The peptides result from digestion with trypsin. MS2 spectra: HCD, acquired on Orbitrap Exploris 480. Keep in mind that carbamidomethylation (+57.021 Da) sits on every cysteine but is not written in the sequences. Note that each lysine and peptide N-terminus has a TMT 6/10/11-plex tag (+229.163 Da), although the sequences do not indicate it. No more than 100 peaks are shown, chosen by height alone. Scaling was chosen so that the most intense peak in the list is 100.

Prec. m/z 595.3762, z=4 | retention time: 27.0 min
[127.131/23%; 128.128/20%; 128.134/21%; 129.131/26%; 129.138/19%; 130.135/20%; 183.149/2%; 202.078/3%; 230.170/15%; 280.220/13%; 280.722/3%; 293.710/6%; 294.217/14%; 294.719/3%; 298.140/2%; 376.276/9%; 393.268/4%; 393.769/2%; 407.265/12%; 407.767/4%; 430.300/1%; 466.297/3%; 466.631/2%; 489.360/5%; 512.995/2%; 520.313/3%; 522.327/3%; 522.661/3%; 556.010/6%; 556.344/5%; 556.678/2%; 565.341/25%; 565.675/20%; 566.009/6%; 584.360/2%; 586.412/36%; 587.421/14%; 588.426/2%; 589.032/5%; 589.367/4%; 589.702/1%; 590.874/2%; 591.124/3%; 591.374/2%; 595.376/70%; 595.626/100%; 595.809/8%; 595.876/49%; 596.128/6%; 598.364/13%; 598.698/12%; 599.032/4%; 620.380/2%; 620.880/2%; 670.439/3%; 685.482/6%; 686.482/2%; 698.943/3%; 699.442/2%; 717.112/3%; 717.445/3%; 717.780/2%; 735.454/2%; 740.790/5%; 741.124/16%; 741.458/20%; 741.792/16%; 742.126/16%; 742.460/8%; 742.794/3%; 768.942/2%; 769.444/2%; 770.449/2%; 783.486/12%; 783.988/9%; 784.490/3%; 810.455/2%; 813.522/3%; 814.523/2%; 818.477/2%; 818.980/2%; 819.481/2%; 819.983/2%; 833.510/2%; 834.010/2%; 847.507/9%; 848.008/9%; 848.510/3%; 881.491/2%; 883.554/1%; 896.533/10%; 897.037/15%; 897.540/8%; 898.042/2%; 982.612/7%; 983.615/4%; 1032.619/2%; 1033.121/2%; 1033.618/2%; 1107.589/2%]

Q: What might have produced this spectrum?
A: KPEPEKPAEVPLK, 99%

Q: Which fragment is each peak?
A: 127.131 reporter ion, 128.128 reporter ion, 128.134 reporter ion, 129.131 reporter ion, 129.138 reporter ion, 130.135 reporter ion, 230.170 whole tag, 293.710 y3^2, 294.217 b1^2, 294.719 b1^2 13C, 298.140 PAE internal, 376.276 y1, 407.265 b3^2, 407.767 b3^2 13C, 466.297 b6^3, 466.631 b6^3 13C, 489.360 y2, 520.313 b5^2, 522.327 b8^3, 522.661 b8^3 13C, 565.341 b9^3, 565.675 b9^3 13C, 566.009 b9^3 13C2, 584.360 PEK internal, 586.412 y3, 587.421 y3 13C, 588.426 y3 13C2, 590.874 prec-H2O^4, 591.124 prec-NH3^4, 591.374 prec-NH3^4 13C, 595.376 prec^4, 595.626 prec^4 13C, 595.876 prec^4 13C2, 596.128 prec^4 13C3, 598.364 b10^3, 598.698 b10^3 13C, 599.032 b10^3 13C2, 670.439 y8^2, 685.482 y4, 686.482 y4 13C, 698.943 b6^2, 699.442 b6^2 13C, 783.486 y10^2, 783.988 y10^2 13C, 784.490 y10^2 13C2, 810.455 PEPEK internal, 813.522 b3, 814.523 b3 13C, 847.507 b9^2, 848.008 b9^2 13C, 848.510 b9^2 13C2, 881.491 PEKPAE internal, 896.533 y12^2, 897.037 b10^2, 897.540 b10^2 13C, 898.042 b10^2 13C2, 982.612 y7, 983.615 y7 13C

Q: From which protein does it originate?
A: N-acetylmuramoyl-L-alanine amidase (EU348_12515, A0A411DU74, Chryseobacterium indologenes), residues 255 to 267.

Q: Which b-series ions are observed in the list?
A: b1, b3, b5, b6, b8, b9 and b10.

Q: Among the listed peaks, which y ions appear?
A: y1, y2, y3, y4, y7, y8, y10 and y12.

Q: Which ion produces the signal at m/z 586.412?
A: Peak at m/z 586.412, assigned y3: the last 3 residues (PLK), charge 1+.